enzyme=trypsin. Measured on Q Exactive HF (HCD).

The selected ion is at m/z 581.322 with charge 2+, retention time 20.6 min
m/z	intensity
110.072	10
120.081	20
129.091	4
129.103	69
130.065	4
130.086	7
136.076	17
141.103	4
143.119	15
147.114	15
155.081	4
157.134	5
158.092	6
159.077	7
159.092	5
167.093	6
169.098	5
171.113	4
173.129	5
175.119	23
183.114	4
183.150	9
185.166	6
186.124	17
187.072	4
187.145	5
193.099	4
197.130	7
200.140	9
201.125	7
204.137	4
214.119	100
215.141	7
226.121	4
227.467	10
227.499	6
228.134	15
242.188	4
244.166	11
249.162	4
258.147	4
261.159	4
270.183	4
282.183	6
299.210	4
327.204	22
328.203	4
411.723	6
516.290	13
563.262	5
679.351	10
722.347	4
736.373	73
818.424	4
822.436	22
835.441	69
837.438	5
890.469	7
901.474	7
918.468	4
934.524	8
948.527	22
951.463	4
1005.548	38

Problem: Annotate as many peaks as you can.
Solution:
  175.12 y1
  516.29 y5
  679.35 y6
  736.37 y7
  835.44 y8
  948.53 y9
  1005.55 y10
  214.12 b2
  327.20 b3
  158.09 y1-NH3
  818.42 y8-NH3
  129.10 a1
  186.12 a2
  299.21 a3
  143.12 internal GI-CO
  171.11 internal GI
  200.14 internal NL-CO
  228.13 internal NL
  270.18 internal GIV
  136.08 immonium Y

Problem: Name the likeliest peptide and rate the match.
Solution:
* [+57.0215]-VGIVGYGNLGR [good]

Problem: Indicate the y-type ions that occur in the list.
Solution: y1, y5, y6, y7, y8, y9 and y10.